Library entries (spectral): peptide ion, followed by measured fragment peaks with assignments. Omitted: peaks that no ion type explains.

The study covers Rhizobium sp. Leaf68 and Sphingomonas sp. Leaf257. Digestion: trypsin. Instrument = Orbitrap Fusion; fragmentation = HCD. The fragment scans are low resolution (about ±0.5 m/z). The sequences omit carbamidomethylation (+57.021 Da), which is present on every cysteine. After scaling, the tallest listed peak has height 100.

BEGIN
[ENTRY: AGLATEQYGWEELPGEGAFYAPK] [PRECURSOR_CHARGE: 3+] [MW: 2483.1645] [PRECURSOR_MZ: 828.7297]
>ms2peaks
159.06 [6.3%][Imm-W] 242.11 [7.5%][b3]
244.14 [23.0%][y2] 315.21 [9.2%][y3]
478.27 [4.5%][y4] 518.88 [100.0%][y10²⁺]
525.38 [6.2%][b6-H2O] 575.37 [5.9%][y11²⁺]
625.32 [5.0%][y5] 671.25 [4.3%][b7]
696.34 [4.4%][y6] 753.41 [17.5%][y7]
754.41 [6.2%][y7 M+1] 793.30 [8.9%][b15-H2O²⁺ or b15-NH3²⁺]
834.46 [4.6%][b8] 882.45 [5.3%][y8]
891.45 [6.1%][b9] 939.53 [19.8%][y9]
940.41 [5.4%][y9 M+1] 1036.57 [51.7%][y10]
1037.52 [21.4%][y10 M+1]
END
Match probability: 0.99

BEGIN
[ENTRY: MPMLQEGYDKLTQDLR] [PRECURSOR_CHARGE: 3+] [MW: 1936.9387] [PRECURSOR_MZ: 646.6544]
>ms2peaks
136.07 [19.3%][Imm-Y] 175.05 [15.7%][y1]
201.05 [27.8%][a2] 229.08 [26.1%][b2]
288.19 [100.0%][y2] 342.16 [19.0%][b3-H2O]
360.17 [22.5%][b3] 373.28 [11.3%][y6²⁺]
531.25 [13.4%][y4] 603.25 [60.3%][y15³⁺]
604.89 [22.8%][y10²⁺] 632.30 [47.9%][y5]
633.27 [13.5%][y5 M+1] 669.42 [12.6%][y11²⁺]
733.62 [26.9%][y12²⁺] 790.12 [54.4%][y13²⁺]
855.68 [42.3%][y14²⁺] 873.57 [14.3%][y7 or b15-H2O²⁺]
904.11 [64.6%][y15²⁺]
END
Match probability: 0.99